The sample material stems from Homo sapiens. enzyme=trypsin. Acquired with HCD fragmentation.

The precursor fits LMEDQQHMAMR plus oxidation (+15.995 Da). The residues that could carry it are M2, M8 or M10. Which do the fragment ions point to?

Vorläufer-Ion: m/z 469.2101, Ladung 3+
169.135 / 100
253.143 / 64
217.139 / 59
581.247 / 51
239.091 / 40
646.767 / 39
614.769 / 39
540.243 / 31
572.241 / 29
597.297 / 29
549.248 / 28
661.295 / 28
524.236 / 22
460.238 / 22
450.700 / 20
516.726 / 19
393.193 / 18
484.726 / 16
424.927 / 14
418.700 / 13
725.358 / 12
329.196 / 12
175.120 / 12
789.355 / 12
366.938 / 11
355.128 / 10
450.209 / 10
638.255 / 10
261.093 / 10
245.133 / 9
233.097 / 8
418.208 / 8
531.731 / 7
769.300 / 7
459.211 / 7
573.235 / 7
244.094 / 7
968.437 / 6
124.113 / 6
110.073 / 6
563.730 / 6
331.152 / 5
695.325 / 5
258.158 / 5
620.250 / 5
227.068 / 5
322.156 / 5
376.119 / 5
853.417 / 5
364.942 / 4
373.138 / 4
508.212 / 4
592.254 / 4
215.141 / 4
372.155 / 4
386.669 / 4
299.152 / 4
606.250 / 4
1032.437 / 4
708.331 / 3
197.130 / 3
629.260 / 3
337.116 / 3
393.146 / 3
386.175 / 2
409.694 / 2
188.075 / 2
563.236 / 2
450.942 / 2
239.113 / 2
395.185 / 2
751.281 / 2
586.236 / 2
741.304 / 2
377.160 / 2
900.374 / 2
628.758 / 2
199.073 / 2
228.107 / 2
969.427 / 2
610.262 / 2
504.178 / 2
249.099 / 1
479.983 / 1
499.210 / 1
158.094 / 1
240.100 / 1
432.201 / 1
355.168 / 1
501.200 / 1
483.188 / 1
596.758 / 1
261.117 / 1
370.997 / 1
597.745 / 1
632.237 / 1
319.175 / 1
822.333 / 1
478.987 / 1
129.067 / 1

With the modification on M10 there is a fit to y_2 at 322.156 and y_3 at 393.193; with it on M8 there is not. Looking at y_4 at 524.236, y_9(2+) at 581.247 and y_5 at 661.295, the match is with M10, not with M2. The modification lies on M10, hence LMEDQQHMAM[Oxidation]R.

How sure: very high, 99%
Peak labels:
- 110.073: immonium H
- 158.094: y_1-NH3
- 175.120: y_1
- 217.139: a_2
- 245.133: b_2
- 258.158: y_2-CH4SO
- 299.152: y_5-CH4SO(2+)
- 322.156: y_2
- 329.196: y_3-CH4SO
- 331.152: y_5(2+)
- 355.128: int. EDQ-H2O
- 372.155: int. DQQ
- 373.138: int. EDQ
- 376.119: int. MED
- 386.669: y_6-NH3(2+)
- 393.193: y_3
- 395.185: y_6(2+)
- 450.700: y_7-NH3(2+)
- 459.211: y_7(2+)
- 460.238: y_4-CH4SO
- 484.726: y_8-CH4SO(2+)
- 501.200: int. EDQQ
- 504.178: int. MEDQ
- 508.212: y_8-NH3(2+)
- 516.726: y_8(2+)
- 524.236: y_4
- 549.248: y_9-CH4SO(2+)
- 572.241: y_9-H2O(2+)
- 581.247: y_9(2+)
- 597.297: y_5-CH4SO
- 614.769: y_10-CH4SO(2+)
- 638.255: y_10-NH3(2+)
- 646.767: y_10(2+)
- 661.295: y_5
- 725.358: y_6-CH4SO
- 789.355: y_6
- 853.417: y_7-CH4SO
- 968.437: y_8-CH4SO
- 1032.437: y_8